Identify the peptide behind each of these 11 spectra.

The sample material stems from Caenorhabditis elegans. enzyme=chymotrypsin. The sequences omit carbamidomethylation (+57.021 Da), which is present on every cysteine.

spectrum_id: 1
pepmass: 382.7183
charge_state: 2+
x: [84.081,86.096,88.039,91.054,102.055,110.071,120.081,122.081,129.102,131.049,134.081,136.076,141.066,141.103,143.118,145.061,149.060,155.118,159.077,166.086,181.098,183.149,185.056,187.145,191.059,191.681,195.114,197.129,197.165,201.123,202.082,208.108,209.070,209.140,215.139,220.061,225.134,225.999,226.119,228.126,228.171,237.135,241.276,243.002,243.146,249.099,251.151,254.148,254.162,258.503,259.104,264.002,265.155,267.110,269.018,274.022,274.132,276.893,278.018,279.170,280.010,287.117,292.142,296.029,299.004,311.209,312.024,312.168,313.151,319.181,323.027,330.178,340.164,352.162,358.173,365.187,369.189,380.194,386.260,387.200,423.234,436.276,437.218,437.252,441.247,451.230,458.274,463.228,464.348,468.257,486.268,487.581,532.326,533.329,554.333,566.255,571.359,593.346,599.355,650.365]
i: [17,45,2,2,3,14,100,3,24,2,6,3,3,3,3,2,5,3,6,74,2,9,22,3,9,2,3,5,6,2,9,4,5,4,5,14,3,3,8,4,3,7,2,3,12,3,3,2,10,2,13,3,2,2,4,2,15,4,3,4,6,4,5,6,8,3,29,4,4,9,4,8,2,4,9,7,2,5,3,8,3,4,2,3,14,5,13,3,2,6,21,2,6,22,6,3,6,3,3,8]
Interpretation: KNSGVLF
Estimated confidence: almost certain, 99%
Other possibilities: none close
Order not shown by the fragments: K1-N2
Peaks accounted for: immonium K-NH3 at 84.081 | immonium L/I at 86.096 | immonium F at 120.081 | y1 at 166.086 | b2-H2O at 225.134 | b2-NH3 at 226.119 | b2 at 243.146 | internal-NSG at 259.104 | y2 at 279.170 | b3-H2O at 312.168 | b3-NH3 at 313.151 | b3 at 330.178 | internal-NSGV at 358.173 | b4-H2O at 369.189 | b4 at 387.200 | a5 at 458.274 | b5-H2O at 468.257 | b5 at 486.268 | a6 at 571.359 | b6 at 599.355

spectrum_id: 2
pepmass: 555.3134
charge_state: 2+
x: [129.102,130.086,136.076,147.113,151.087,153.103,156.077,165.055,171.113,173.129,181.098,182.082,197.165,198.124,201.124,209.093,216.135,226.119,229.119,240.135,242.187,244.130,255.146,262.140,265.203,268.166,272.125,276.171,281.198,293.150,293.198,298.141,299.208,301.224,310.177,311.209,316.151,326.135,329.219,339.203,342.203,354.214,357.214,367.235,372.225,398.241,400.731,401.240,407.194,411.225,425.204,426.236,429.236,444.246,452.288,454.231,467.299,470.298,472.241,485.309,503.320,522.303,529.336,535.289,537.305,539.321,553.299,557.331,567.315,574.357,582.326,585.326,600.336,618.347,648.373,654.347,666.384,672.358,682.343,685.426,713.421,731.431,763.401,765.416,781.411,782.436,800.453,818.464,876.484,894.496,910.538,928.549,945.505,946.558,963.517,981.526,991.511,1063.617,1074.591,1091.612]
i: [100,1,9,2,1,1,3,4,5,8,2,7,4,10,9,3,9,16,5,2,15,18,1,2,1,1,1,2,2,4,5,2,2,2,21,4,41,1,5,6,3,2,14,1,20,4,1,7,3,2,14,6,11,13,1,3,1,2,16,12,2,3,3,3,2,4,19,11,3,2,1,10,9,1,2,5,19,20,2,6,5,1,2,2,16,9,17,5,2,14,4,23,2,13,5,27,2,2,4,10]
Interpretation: KSIDLKDKY
Estimated confidence: almost certain, 99%
Other possibilities: none close
Order not shown by the fragments: none
Peaks accounted for: immonium Y at 136.076 | y1 at 182.082 | b2-H2O at 198.124 | b2 at 216.135 | y2-NH3 at 293.150 | internal-SID-H2O at 298.141 | a3 at 301.224 | y2 at 310.177 | b3-H2O at 311.209 | internal-SID at 316.151 | b3 at 329.219 | internal-IDL at 342.203 | internal-DLK at 357.214 | internal-KDK at 372.225 | b7++ at 400.731 | y3-H2O at 407.194 | y3 at 425.204 | b4-H2O at 426.236 | internal-SIDL at 429.236 | b4 at 444.246 | internal-IDLK at 470.298 | internal-DLKD at 472.241 | internal-LKDK at 485.309 | a5 at 529.336 | y4-H2O at 535.289 | b5-H2O at 539.321 | y4 at 553.299 | b5 at 557.331 | y5-H2O at 648.373 | y5 at 666.384 | b6 at 685.426 | y6-H2O at 763.401 | y6 at 781.411 | b7-H2O at 782.436 | b7 at 800.453 | y7-H2O at 876.484 | y7 at 894.496 | b8-H2O at 910.538 | b8 at 928.549 | y8-H2O at 963.517 | y8 at 981.526

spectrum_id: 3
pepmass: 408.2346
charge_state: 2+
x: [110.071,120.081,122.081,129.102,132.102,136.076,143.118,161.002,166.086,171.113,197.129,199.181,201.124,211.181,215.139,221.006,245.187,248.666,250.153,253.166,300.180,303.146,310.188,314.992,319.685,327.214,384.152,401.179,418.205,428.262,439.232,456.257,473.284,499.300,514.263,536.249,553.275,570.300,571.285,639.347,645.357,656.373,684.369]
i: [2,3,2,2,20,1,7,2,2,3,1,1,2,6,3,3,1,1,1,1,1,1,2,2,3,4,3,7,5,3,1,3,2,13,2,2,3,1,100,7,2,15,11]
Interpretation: GLREDLL
Estimated confidence: highly likely, 95%
Other possibilities: none close
Order not shown by the fragments: G1-L2
Peaks accounted for: y1 at 132.102 | a2 at 143.118 | b2 at 171.113 | y2 at 245.187 | b3-NH3 at 310.188 | b3 at 327.214 | internal-RED at 401.179 | a4 at 428.262 | b4-NH3 at 439.232 | b4 at 456.257 | internal-LRED at 514.263 | b5-H2O at 553.275 | b5 at 571.285 | y5 at 645.357 | a6 at 656.373 | b6 at 684.369

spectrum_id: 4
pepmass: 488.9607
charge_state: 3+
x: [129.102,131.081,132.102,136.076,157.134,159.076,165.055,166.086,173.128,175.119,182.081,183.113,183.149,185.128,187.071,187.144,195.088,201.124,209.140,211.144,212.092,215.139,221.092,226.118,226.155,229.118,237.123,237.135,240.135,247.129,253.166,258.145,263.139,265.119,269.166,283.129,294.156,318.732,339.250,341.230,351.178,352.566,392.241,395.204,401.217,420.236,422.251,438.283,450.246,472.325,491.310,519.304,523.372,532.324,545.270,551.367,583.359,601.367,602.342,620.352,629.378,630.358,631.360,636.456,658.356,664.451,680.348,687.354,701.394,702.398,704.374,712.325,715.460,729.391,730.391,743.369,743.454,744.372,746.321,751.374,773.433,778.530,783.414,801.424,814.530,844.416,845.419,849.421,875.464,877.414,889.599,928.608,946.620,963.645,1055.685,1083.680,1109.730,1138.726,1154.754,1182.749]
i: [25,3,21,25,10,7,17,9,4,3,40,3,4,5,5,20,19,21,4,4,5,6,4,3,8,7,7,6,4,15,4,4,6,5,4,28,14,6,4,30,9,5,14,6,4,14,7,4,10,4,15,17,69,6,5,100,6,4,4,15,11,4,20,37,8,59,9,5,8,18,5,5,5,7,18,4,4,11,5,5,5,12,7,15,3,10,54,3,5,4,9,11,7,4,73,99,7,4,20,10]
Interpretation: ALRPLLPKGHVTY
Estimated confidence: almost certain, 99%
Other possibilities: none close
Order not shown by the fragments: A1-L2
Peaks accounted for: immonium Y at 136.076 | a2 at 157.134 | y1 at 182.081 | b2 at 185.128 | y2-H2O at 265.119 | y2 at 283.129 | internal-GHV at 294.156 | b3 at 341.230 | internal-GHVT at 395.204 | y7++ at 401.217 | internal-PKGH at 420.236 | internal-KGHV at 422.251 | b4 at 438.283 | internal-PKGHV at 519.304 | a5 at 523.372 | b5 at 551.367 | b11-NH3++ at 583.359 | internal-PKGHVT at 620.352 | a6 at 636.456 | b6 at 664.451 | y6-NH3 at 687.354 | y6 at 704.374 | y7-H2O at 783.414 | y7 at 801.424 | b8 at 889.599 | b9-H2O at 928.608 | b9 at 946.620 | a10 at 1055.685 | b10 at 1083.680 | a11 at 1154.754 | b11 at 1182.749

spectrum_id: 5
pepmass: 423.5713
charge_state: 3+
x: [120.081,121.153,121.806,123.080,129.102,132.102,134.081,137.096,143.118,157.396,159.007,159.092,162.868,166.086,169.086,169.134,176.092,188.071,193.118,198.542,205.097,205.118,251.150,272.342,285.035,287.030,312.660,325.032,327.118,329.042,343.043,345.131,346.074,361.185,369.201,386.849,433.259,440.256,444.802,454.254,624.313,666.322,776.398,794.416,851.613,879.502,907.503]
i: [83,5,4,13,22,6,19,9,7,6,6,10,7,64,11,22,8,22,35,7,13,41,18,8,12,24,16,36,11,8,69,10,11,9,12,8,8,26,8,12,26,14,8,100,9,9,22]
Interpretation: KAGTEHLGLPVF
Estimated confidence: highly likely, 90%
Other possibilities: none close
Order not shown by the fragments: K1-H6, P10-V11
Peaks accounted for: b3-H2O++ at 120.081 | y1 at 166.086 | b6++ at 312.660 | b7++ at 369.201 | b9++ at 454.254 | b6 at 624.313 | b8 at 794.416 | a9 at 879.502 | b9 at 907.503

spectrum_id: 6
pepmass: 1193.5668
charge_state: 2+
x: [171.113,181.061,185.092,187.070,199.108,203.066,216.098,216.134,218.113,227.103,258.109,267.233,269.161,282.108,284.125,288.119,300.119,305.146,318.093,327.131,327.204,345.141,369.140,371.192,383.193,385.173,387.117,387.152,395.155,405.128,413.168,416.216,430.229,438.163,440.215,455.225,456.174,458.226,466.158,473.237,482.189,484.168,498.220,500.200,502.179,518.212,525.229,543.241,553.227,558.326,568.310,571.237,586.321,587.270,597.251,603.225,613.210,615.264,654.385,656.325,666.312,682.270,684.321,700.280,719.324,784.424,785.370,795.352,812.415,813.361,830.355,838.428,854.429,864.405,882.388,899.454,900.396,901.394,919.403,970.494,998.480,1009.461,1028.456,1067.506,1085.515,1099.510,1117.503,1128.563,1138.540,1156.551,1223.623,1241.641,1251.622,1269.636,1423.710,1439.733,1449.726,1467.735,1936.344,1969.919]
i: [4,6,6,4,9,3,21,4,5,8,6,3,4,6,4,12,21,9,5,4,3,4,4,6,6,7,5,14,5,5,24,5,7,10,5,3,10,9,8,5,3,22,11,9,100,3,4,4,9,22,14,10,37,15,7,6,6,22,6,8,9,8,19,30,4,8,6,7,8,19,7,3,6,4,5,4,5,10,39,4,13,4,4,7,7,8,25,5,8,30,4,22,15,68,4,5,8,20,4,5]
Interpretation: KSAEGLPEGESALPTPSDSDISQA
Estimated confidence: almost certain, 99%
Other possibilities: none close
Order not shown by the fragments: K1-S2, A3-E4, P7-E8, G9-E10, P14-T15, P16-I21, Q23-A24
Peaks accounted for: b2-NH3 at 199.108 | b2 at 216.134 | y2 at 218.113 | internal-AEG at 258.109 | b3-H2O at 269.161 | internal-PSD-H2O at 282.108 | internal-PEG at 284.125 | y3-NH3 at 288.119 | internal-PSD at 300.119 | y3 at 305.146 | internal-DSD at 318.093 | internal-SAEG at 345.141 | internal-AEGL at 371.192 | internal-PTPS at 383.193 | internal-PSDS at 387.152 | internal-SDSD at 405.128 | internal-PEGE at 413.168 | b4 at 416.216 | b5-H2O at 455.225 | b5 at 473.237 | internal-PTPSD at 498.220 | internal-PEGES at 500.200 | internal-PSDSD at 502.179 | a6 at 558.326 | b6-H2O at 568.310 | internal-PEGESA at 571.237 | b6 at 586.321 | internal-PSDSDI at 615.264 | a8 at 784.424 | b8 at 812.415 | y9-H2O at 901.394 | y9 at 919.403 | b10 at 998.480 | b11-H2O at 1067.506 | b11 at 1085.515 | y11 at 1117.503 | a12 at 1128.563 | b12-H2O at 1138.540 | b12 at 1156.551 | a13 at 1241.641 | b13-H2O at 1251.622 | b13 at 1269.636 | a15 at 1439.733 | b15-H2O at 1449.726 | b15 at 1467.735

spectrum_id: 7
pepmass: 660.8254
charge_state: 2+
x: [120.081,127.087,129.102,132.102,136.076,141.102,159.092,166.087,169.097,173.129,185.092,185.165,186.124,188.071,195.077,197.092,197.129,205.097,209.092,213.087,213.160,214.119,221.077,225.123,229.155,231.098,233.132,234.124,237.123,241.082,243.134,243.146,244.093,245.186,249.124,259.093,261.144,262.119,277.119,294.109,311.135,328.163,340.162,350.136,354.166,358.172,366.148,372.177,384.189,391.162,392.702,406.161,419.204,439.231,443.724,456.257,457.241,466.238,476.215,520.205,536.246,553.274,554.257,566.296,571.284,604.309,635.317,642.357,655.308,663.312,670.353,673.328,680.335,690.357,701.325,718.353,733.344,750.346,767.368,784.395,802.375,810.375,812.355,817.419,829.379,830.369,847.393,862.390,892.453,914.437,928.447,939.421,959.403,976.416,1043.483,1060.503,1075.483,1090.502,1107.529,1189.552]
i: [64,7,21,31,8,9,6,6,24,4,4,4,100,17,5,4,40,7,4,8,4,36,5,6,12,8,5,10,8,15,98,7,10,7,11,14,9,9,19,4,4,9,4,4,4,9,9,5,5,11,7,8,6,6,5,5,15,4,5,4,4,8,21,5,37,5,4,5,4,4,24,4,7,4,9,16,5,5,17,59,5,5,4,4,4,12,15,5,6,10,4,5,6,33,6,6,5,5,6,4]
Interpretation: NVNKDVNFEEL
Estimated confidence: almost certain, 99%
Other possibilities: none close
Order not shown by the fragments: N1-V2
Peaks accounted for: immonium F at 120.081 | y1 at 132.102 | a2 at 186.124 | b2-NH3 at 197.092 | b2 at 214.119 | internal-EE-CO at 231.098 | internal-NF-CO at 234.124 | internal-EE-H2O at 241.082 | y2-H2O at 243.134 | internal-NK at 243.146 | internal-FE-CO at 249.124 | internal-EE at 259.093 | y2 at 261.144 | internal-NF at 262.119 | internal-FE at 277.119 | b3-NH3 at 311.135 | b3 at 328.163 | internal-NKD at 358.172 | y3-H2O at 372.177 | b7-NH3++ at 384.189 | internal-NFE at 391.162 | b7++ at 392.702 | internal-FEE at 406.161 | b4-NH3 at 439.231 | b4 at 456.257 | internal-VNKD at 457.241 | b8++ at 466.238 | internal-DVNF at 476.215 | internal-NFEE at 520.205 | b5-H2O at 553.274 | b5-NH3 at 554.257 | b5 at 571.284 | a6 at 642.357 | b6 at 670.353 | y6-NH3 at 733.344 | b7-NH3 at 767.368 | b7 at 784.395 | b8-NH3 at 914.437 | b9-NH3 at 1043.483 | b9 at 1060.503 | y9-NH3 at 1090.502 | y9 at 1107.529 | b10 at 1189.552

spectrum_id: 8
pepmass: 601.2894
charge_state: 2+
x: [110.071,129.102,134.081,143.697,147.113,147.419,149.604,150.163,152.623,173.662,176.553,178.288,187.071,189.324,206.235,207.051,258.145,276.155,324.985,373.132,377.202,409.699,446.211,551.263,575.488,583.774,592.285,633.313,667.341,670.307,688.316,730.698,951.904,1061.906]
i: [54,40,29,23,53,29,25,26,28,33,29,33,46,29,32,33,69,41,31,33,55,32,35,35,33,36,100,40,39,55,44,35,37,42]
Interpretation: EGLHNHHTEK
Estimated confidence: highly likely, 90%
Other possibilities: none close
Order not shown by the fragments: E1-G2, L3-N5
Peaks accounted for: immonium H at 110.071 | y1-H2O at 129.102 | y1 at 147.113 | b2 at 187.071 | y2-H2O at 258.145 | y2 at 276.155 | y3 at 377.202 | b5 at 551.263 | precursor-H2O++ at 592.285 | y5-H2O at 633.313 | b6-H2O at 670.307 | b6 at 688.316

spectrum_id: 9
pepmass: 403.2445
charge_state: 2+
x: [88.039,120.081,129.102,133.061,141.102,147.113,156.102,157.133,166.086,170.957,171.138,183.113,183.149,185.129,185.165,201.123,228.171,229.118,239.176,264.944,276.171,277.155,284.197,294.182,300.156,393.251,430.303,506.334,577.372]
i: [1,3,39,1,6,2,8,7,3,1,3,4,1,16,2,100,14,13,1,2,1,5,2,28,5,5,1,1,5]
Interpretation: DIALVKF
Estimated confidence: almost certain, 99%
Other possibilities: none close
Order not shown by the fragments: D1-I2
Peaks accounted for: a1 at 88.039 | immonium F at 120.081 | internal-IA-CO at 157.133 | y1 at 166.086 | internal-IA at 185.129 | a2 at 201.123 | internal-VK at 228.171 | b2 at 229.118 | y2-H2O at 276.171 | y2-NH3 at 277.155 | internal-ALV at 284.197 | y2 at 294.182 | b3 at 300.156 | y3 at 393.251 | y4 at 506.334 | y5 at 577.372

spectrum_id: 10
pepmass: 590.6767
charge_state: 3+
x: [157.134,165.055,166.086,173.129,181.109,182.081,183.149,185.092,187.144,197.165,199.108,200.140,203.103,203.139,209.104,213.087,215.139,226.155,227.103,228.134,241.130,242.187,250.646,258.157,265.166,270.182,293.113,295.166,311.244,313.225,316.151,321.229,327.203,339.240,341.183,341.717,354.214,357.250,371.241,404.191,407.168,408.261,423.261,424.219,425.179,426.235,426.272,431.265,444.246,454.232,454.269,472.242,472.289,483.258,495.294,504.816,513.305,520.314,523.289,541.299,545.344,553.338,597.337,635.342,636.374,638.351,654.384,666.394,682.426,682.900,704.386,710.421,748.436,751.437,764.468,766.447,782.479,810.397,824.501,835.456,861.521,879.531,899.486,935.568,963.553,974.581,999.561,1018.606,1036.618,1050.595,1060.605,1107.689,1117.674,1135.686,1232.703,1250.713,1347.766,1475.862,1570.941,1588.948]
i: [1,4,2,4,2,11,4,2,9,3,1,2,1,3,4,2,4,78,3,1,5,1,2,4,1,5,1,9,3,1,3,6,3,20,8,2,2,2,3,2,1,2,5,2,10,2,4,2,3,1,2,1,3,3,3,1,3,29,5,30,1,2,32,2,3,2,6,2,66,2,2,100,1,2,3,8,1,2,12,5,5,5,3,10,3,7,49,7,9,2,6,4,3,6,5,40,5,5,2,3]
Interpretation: TRIEPIPKTVDPKLY
Estimated confidence: almost certain, 99%
Other possibilities: none close
Order not shown by the fragments: T1-R2
Peaks accounted for: y1 at 182.081 | internal-DP-CO at 185.092 | internal-EP-CO at 199.108 | internal-DP at 213.087 | internal-PK at 226.155 | internal-EP at 227.103 | b2-NH3 at 241.130 | internal-KL at 242.187 | b4++ at 250.646 | b2 at 258.157 | y2 at 295.166 | internal-TVD at 316.151 | internal-PKT at 327.203 | internal-IPK at 339.240 | internal-DPK at 341.183 | b3-NH3 at 354.214 | b3 at 371.241 | y3 at 423.261 | internal-PKTV at 426.272 | internal-KTVD at 444.246 | internal-DPKL at 454.269 | b4-NH3 at 483.258 | y4 at 520.314 | internal-PKTVD at 541.299 | b5 at 597.337 | y5 at 635.342 | internal-PKTVDP at 638.351 | a6 at 682.426 | b6 at 710.421 | y7 at 835.456 | b8 at 935.568 | y8 at 963.553 | b9-H2O at 1018.606 | b9 at 1036.618 | y9 at 1060.605 | a10 at 1107.689 | b10-H2O at 1117.674 | b10 at 1135.686 | b11-H2O at 1232.703 | b11 at 1250.713 | b12 at 1347.766 | b13 at 1475.862 | b14-H2O at 1570.941 | b14 at 1588.948

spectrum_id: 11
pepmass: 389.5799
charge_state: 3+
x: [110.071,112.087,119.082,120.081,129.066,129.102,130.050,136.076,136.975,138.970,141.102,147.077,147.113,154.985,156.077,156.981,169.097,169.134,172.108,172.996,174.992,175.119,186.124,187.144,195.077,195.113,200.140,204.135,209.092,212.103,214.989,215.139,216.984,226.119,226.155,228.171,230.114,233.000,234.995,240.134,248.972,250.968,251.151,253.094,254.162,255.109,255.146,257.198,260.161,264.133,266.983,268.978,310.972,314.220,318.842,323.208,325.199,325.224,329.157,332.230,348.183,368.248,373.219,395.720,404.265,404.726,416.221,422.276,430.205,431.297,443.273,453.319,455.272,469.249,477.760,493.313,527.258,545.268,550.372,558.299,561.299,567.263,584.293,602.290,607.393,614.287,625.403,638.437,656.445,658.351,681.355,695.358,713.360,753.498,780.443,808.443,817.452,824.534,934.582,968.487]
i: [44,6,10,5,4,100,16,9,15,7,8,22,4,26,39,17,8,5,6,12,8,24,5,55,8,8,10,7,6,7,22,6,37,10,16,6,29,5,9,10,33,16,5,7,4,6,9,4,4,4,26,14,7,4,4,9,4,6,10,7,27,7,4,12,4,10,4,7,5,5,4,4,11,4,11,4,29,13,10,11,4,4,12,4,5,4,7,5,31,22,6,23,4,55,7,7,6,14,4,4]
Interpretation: ITQAPPKVKGK
Estimated confidence: almost certain, 99%
Other possibilities: none close
Order not shown by the fragments: I1-T2, P6-K7
Peaks accounted for: y1-H2O at 129.102 | y1 at 147.113 | y2-H2O at 186.124 | a2 at 187.144 | y2 at 204.135 | b2 at 215.139 | y3-H2O at 314.220 | y3 at 332.230 | y4 at 431.297 | y6 at 656.445 | y7 at 753.498 | y8 at 824.534